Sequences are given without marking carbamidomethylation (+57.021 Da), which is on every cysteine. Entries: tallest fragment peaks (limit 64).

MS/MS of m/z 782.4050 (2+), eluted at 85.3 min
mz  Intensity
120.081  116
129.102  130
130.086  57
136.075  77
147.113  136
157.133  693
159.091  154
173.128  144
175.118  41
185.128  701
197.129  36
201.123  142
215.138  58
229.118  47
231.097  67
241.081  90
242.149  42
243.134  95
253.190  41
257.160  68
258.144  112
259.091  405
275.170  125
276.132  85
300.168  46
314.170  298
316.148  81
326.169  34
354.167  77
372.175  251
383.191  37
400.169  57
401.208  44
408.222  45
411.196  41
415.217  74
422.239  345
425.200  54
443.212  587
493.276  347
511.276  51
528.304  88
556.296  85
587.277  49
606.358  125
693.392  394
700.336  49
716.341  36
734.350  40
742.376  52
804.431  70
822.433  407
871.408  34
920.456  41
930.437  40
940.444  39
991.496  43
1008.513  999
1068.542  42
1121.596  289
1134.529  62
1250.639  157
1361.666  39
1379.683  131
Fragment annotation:
mz,ion
120.081,immonium F
129.102,y1-H2O
130.086,y1-NH3
147.113,y1
157.133,a2
159.091,immonium W
173.128,int. SL-CO
185.128,b2
201.123,int. SL
215.138,int. LE-CO
231.097,int. EE-CO
241.081,int. EE-H2O
243.134,int. LE
257.160,y2-H2O
258.144,y2-NH3
259.091,int. EE
275.170,y2
276.132,int. FQ
300.168,int. IW
314.170,b3
354.167,int. LEE-H2O
372.175,int. LEE
415.217,a4
422.239,y3
425.200,b4-H2O
443.212,b4
493.276,y4
528.304,a5
556.296,b5
606.358,y5
693.392,y6
742.376,b6
822.433,y7
940.444,b8-H2O
1008.513,y8
1121.596,y9
1250.639,y10
1361.666,y11-H2O
1379.683,y11
Leading candidate: ALEEIWESLAFQK
ID confidence: 0.99
Modifications: none; Molecular formula: C73H110N16O22; Share of listed intensity explained: 87%; Cleavages seen: 11 of 12; Protein match: Thioredoxin domain-containing protein (100122126, A0A7M7G729); Observed mass: 1562.795 Da

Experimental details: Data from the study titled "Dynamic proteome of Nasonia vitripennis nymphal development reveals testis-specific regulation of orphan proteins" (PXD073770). This one is from Nasonia vitripennis. Proteins were cut into peptides with trypsin. The measurements were made on Q Exactive HF.